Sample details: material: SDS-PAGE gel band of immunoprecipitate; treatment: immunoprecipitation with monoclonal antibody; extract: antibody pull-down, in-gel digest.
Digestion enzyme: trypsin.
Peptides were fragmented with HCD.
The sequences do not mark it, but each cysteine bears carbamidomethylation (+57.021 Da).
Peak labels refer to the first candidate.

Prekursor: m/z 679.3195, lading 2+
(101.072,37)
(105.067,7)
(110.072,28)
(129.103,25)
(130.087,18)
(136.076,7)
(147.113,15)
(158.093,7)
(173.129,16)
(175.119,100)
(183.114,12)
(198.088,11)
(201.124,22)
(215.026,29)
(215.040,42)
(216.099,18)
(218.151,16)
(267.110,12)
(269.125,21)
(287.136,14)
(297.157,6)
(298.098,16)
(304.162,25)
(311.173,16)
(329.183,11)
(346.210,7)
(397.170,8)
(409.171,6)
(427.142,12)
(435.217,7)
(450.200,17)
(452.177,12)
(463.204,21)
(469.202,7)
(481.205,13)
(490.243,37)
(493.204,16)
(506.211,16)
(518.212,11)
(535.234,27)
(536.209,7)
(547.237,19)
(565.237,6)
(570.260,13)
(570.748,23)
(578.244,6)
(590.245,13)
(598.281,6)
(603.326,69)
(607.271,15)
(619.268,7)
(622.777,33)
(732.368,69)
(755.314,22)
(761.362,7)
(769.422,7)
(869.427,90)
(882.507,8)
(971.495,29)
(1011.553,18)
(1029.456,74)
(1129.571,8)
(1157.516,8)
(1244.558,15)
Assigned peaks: 175.119 y1 +R; 304.162 y2 +E; 490.243 y3 +W; 603.326 y4 +L; 732.368 y5 +E; 869.427 y6 +H; 435.217 y6²⁺; 1029.456 y7 +C; 1157.516 y8 +Q; 1244.558 y9 +S; 622.777 y9²⁺; 201.124 b2 +LS; 329.183 b3 +Q; 755.314 b6 +CHE; 158.093 y1-NH3; 287.136 y2-NH3; 570.260 y8-H2O²⁺; 570.748 y8-NH3²⁺; 183.114 b2-H2O; 311.173 b3-H2O; 173.129 a2; 198.088 internal SQ-H2O; 216.099 internal SQ; 267.110 internal HE; 298.098 internal CH; 427.142 internal CHE; 101.072 imm Q; 110.072 imm H
Suggested sequence: LSQCHELWER, probability 0.99
Modifications: only the fixed ones
Elemental formula: C58H88N18O18S
Precursor error: -0.0 ppm
Share of listed intensity explained: 62%
Neutral mass: 1356.624 Da
Residues the ladder does not order: none
Likely also present: RVAEELALEQAK (2+), giving 147.113 y1; 218.151 y2; 346.210 y3; 769.422 b7; 882.507 b8; 1011.553 b9